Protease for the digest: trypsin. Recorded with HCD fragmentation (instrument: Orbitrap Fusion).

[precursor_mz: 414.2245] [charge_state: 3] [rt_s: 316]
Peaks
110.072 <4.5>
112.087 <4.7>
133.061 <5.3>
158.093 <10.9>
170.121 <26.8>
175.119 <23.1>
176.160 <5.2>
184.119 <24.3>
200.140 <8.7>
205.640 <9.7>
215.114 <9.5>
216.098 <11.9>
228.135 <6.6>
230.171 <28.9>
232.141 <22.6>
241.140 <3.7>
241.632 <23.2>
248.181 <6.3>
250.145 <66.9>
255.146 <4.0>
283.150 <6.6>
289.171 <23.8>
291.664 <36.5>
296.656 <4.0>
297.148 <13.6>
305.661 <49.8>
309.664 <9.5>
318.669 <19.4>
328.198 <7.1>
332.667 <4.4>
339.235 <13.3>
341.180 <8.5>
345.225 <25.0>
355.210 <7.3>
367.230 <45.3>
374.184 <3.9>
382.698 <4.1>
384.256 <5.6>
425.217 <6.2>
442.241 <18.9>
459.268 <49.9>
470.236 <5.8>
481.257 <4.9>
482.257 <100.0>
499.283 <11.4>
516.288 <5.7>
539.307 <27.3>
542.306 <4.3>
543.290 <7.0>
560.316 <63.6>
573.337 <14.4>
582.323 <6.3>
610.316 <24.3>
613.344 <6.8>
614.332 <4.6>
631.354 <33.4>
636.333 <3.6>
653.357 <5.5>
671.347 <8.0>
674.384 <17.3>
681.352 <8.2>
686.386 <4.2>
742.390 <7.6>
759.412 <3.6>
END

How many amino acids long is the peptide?
A total of 9 residues.

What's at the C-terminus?
Arginine (R).

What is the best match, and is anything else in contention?
  [TMT6plex]-HDQATNLGR: confident

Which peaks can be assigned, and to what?
110.072: imm(H), 112.087: imm(R-NH3), 158.093: y1-NH3, 175.119: y1, 184.119: b1++, 200.140: internal NL-CO, 215.114: y2-NH3, 216.098: internal TN, 228.135: internal NL, 230.171: intact tag, 232.141: y2, 241.632: b2++, 296.656: b3-H2O++, 297.148: b3-NH3++, 305.661: b3++, 328.198: y3-NH3, 332.667: b4-NH3++, 339.235: a1, 341.180: b4++, 345.225: y3, 367.230: b1, 382.698: b5-H2O++, 442.241: y4-NH3, 459.268: y4, 482.257: b2, 542.306: y5-H2O, 543.290: y5-NH3, 560.316: y5, 582.323: a3, 610.316: b3, 613.344: y6-H2O, 614.332: y6-NH3, 631.354: y6, 653.357: a4, 681.352: b4, 742.390: y7-NH3, 759.412: y7

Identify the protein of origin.
Plasma membrane ATPase (CHLRE_03g164600v5, A8IFK0), residues 975 to 983; it is shared, with other genes numbering 1.

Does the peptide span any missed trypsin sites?
It has none.

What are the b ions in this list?
b1, b2, b3 and b4.